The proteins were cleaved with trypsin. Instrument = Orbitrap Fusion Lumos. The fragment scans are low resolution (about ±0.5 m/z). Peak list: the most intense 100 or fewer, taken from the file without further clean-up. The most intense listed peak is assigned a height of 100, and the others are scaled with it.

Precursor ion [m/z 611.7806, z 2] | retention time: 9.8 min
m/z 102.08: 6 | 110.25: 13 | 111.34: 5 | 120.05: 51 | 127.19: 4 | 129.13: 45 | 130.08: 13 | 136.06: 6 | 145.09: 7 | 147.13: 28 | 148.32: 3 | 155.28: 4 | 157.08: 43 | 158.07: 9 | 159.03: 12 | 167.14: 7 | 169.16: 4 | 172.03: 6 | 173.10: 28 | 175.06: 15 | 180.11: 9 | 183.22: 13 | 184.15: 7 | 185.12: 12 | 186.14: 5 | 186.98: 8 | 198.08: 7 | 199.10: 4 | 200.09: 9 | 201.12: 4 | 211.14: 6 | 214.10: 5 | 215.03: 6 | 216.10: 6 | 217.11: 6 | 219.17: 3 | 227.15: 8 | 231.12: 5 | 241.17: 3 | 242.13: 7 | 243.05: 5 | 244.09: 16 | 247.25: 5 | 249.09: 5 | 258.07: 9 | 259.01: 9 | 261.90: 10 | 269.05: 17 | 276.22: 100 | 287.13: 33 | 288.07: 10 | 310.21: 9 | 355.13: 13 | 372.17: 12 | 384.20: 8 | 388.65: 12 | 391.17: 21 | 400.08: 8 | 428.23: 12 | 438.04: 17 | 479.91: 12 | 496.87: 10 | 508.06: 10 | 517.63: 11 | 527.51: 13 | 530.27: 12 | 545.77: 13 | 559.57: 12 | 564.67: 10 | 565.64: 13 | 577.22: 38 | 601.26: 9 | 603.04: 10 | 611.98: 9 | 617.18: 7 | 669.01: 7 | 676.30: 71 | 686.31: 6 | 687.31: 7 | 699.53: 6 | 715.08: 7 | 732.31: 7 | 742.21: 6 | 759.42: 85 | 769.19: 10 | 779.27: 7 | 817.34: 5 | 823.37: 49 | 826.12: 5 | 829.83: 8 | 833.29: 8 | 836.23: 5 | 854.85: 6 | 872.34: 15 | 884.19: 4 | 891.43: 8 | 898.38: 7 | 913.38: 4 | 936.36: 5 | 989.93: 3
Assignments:
| m/z | ion |
|---|---|
| 145.09 | a2 |
| 157.08 | y1-18 |
| 159.03 | W immonium |
| 173.10 | b2 |
| 175.06 | y1 |
| 269.05 | b3-18 |
| 276.22 | y2 |
| 287.13 | b3 |
| 372.17 | a4 |
| 391.17 | y3 |
| 400.08 | b4 |
| 530.27 | b5-17 |
| 577.22 | y4 |
| 603.04 | p-18(2+) |
| 676.30 | y5 |
| 823.37 | y6 |
| 936.36 | y7 |
Peptide call: DGNIM[Oxidation]VWDTR (very high, 99%)
Modified residues: oxidation on M5
Chemical formula: C51H79N15O18S
Monoisotopic mass: 1221.5448 Da
Bond coverage: 8 of 9
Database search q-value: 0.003